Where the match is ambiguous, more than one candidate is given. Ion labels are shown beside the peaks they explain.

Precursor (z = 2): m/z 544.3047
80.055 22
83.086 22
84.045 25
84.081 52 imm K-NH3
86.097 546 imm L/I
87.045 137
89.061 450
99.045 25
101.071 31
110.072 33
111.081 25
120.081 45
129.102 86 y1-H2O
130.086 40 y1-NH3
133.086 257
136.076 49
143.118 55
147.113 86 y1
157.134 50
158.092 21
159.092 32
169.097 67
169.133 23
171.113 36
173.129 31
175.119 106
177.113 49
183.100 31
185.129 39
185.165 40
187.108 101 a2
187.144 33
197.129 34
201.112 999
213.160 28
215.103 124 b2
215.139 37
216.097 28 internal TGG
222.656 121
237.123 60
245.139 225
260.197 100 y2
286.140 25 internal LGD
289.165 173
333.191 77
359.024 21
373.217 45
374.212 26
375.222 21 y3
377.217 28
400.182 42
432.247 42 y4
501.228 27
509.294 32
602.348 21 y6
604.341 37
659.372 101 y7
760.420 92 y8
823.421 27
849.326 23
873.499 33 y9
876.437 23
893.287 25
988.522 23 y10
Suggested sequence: VDLTGGLGDIK
Certainty: very high, 99%
Modified residues: none
Chemical formula: C47H82N12O17
Monoisotopic mass: 1086.5921 Da
Precursor error: +2.5 ppm
Bond coverage: 9 of 10
Source protein: Fatty acid synthase (MSMEI_4637, I7GCU8)
Residues: 2392-2402
Taxon: Mycolicibacterium smegmatis
Stretches of unproven order: G6-L7

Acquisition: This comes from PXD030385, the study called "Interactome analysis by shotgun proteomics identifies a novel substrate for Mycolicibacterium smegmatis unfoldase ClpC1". Sample: Mycolicibacterium smegmatis MC2 155. Cleaved with trypsin. The spectra were recorded on Q Exactive.